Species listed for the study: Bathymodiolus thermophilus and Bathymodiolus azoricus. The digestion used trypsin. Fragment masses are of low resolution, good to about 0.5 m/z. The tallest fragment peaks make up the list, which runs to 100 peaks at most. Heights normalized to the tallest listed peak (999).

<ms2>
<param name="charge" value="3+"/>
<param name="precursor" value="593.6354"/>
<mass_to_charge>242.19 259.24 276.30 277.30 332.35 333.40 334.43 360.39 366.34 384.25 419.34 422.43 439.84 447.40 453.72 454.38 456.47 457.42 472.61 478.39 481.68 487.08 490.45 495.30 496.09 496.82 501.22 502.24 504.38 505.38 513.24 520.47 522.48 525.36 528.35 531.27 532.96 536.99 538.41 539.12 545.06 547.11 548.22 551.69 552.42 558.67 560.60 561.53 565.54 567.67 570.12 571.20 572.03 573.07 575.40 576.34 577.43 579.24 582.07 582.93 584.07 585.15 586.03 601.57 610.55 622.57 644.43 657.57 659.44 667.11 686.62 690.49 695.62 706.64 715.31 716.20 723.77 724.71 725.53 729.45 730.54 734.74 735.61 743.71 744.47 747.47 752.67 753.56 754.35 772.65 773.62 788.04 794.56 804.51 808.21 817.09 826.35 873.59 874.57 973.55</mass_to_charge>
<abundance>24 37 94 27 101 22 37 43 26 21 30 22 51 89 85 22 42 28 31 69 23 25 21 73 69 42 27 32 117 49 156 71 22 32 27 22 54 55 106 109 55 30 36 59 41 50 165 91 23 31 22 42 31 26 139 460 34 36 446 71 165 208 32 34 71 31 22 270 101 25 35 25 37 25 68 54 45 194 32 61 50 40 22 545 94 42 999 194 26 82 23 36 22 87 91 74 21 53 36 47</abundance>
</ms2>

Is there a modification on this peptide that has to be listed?
The answer is no.

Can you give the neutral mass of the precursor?
Evaluating 3 × (m/z − 1.00728) gives 1777.884 Da.

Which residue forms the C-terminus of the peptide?
Lysine (K).

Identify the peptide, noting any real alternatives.
FQGGHNAGHTLVIDGQK - 0.99

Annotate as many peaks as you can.
276.30: b2, 332.35: y3, 447.40: y4, 453.72: b9++, 504.38: b10++, 560.60: y5, 659.44: y6, 724.71: b14++, 743.71: y15-H2O++, 752.67: y15++, 772.65: y7, 773.62: y7 13C, 808.21: b16-H2O++ or y16-NH3++, 873.59: y8, 874.57: y8 13C